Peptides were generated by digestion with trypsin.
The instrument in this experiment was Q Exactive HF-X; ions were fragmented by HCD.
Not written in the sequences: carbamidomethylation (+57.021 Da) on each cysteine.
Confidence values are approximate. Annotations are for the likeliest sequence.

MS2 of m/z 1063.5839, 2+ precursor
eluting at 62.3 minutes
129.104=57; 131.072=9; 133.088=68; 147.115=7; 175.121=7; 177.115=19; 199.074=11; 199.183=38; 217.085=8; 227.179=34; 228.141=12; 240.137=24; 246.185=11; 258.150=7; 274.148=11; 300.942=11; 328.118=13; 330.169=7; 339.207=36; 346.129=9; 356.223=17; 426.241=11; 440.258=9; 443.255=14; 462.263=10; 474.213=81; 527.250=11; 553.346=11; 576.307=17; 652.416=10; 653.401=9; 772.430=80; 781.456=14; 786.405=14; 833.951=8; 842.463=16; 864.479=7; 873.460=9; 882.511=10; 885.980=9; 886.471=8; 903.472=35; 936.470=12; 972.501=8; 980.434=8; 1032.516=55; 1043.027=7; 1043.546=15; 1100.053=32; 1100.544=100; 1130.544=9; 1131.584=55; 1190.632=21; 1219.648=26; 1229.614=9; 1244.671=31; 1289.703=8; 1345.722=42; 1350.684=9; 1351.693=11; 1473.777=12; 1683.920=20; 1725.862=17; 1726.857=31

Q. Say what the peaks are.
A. 129.104 y1-H2O, 147.115 y1, 199.074 int ES-H2O, 199.183 a2, 217.085 int ES, 227.179 b2, 246.185 y2, 330.169 int IES, 339.207 int PLQ, 356.223 b3, 426.241 int SPLQ, 440.258 int PLQT, 443.255 b4, 462.263 y4, 527.250 int PVNTD, 553.346 int PLQTL, 576.307 y5, 652.416 int PLQTLV, 653.401 b6, 772.430 y7, 781.456 b7, 833.951 y15-NH3 2+, 842.463 y15 2+, 882.511 b8, 885.980 y16 2+, 903.472 y8, 1032.516 y9, 1131.584 y10, 1244.671 y11, 1345.722 y12, 1473.777 y13, 1683.920 y15

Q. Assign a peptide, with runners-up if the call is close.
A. IIESPLQTLVEMPVNTDVK
Confidence in the match: fairly high, 90%

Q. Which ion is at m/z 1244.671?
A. m/z: 1244.671 | Ion: y11 | Description: the last 11 residues (LVEMPVNTDVK), charge 1+

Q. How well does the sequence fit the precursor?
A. Expected m/z 1063.5743; deviation +9.0 ppm.

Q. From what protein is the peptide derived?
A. Manganese transport regulator (CKN69_12375, A0A2R8A1G0, Carnobacterium divergens), residues 136 to 154.